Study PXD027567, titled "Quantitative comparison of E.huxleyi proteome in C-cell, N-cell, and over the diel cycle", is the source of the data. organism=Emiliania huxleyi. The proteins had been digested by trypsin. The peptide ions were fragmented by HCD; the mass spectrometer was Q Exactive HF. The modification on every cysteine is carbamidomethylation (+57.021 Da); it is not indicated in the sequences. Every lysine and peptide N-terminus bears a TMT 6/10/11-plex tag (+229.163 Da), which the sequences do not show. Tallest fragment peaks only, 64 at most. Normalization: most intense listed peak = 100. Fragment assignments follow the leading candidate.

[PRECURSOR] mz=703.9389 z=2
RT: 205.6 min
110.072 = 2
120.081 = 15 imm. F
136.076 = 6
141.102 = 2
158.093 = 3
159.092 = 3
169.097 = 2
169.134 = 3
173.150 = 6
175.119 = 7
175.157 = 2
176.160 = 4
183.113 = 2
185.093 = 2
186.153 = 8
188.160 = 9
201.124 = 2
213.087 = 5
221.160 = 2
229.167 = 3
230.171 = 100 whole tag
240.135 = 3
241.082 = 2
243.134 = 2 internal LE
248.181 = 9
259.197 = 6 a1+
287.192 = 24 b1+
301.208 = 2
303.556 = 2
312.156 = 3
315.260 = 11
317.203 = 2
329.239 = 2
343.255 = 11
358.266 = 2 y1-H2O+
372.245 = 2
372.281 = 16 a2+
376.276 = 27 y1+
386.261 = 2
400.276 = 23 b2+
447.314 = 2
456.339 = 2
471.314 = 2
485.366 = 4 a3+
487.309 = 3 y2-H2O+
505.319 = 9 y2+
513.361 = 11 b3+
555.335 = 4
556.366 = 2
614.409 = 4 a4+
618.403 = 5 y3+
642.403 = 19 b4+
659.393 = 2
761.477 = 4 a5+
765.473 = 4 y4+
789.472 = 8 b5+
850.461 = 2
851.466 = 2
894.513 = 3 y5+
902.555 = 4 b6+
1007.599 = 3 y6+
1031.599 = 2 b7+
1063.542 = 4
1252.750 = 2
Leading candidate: GLLEFIEK [99%]
Mods: only the fixed ones
Matched intensity: 67%
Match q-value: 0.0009
Residues the ladder does not order: none